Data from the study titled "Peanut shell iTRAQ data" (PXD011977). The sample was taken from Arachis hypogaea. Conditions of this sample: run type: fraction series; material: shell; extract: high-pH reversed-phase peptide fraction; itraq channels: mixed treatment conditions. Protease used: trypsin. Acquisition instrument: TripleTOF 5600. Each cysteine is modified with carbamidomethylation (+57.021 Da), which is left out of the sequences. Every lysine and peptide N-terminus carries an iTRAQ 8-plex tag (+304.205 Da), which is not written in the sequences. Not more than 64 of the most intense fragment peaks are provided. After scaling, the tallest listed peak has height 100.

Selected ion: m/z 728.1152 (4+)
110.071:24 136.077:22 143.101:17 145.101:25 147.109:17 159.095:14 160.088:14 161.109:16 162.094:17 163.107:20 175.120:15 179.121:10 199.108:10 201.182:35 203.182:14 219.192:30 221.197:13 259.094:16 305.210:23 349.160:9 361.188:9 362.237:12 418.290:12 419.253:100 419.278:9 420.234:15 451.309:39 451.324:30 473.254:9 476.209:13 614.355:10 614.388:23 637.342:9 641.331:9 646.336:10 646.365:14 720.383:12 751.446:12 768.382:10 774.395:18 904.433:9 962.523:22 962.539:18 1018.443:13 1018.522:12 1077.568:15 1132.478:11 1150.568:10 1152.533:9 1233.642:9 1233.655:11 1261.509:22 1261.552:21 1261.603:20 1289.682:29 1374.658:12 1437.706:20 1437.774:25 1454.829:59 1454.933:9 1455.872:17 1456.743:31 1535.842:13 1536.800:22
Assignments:
y1 +K	451.324
y2 +Y	614.388
y3 +H	751.446
y5 +PN	962.539
y6 +D	1077.568
y8 +GV	1233.655
y11 +VFG	1536.800
b1 +N	419.253
b4 +PEE	774.395
y5-NH3++	473.254
VFGG internal	361.188
imm H	110.071
imm Y	136.077
Candidate: NPEEENGGELVFGGVDPNHYK
Certainty: 90%
Other contenders: none close
Calculated monoisotopic mass: 2908.4453 Da
Precursor mass error: -4.7 ppm
Backbone bonds with an ion: 9 of 20
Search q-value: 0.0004
Neutral mass: 2908.432 Da